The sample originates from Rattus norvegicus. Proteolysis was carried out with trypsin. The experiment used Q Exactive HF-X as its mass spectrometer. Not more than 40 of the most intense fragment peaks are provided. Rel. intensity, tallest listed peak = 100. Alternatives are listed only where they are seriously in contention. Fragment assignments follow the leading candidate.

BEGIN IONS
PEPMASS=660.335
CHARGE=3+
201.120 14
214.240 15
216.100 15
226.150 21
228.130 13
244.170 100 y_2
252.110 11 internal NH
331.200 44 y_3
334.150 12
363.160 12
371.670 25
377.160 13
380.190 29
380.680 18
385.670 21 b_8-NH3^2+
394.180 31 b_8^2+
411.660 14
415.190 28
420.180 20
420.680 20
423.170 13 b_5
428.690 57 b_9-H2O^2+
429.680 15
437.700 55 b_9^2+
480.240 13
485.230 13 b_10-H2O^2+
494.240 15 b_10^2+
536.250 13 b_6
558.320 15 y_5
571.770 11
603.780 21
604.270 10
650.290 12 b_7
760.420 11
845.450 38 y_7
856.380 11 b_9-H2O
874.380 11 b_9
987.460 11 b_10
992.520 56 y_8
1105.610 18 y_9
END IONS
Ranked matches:
1. NGGGHINHSIFWTNLSPK	0.99
Modifications: none | Elemental formula: C89H131N27O25 | Matched intensity: 61% | Bond coverage: 10 of 17 | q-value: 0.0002 | Protein: Superoxide dismutase [Mn], mitochondrial (Sod2, P07895) | Position in protein: 91-108